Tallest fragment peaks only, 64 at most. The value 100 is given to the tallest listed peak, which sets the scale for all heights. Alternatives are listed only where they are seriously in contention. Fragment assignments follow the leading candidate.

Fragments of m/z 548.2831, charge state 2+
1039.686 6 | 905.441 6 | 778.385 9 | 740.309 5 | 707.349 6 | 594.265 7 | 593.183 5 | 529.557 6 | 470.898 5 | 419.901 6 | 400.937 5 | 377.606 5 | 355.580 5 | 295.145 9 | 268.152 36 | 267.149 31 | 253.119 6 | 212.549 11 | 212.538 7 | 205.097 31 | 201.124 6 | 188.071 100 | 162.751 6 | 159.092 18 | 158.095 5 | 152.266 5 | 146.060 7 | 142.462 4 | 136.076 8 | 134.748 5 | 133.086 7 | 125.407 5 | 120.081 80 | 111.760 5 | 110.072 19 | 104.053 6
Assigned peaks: 205.097: y1 +W, 594.265: b6, 707.349: b7 +L, 778.385: b8 +A, 110.072: H immonium, 159.092: W immonium
Candidates, best first:
- NLHGDGLAIW [0.45]
- NLHGDGIALW [0.45]
- something unlisted [0.10]
Neutral mass: 1094.552 Da

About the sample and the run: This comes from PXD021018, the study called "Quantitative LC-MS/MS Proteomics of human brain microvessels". The specimen is from Homo sapiens. Brain microvessel protein solubilised with sodium deoxycholate, FASP digestion with Lys-C and trypsin, C18 desalting; 180 min reversed-phase gradient on UltiMate 3000 nanoLC coupled to Q Exactive HF, positive mode data-dependent acquisition. Conditions of this sample: material: brain microvessels; extract: tryptic peptides (FASP). The digestion used trypsin. Instrument and fragmentation method: Q Exactive HF, HCD.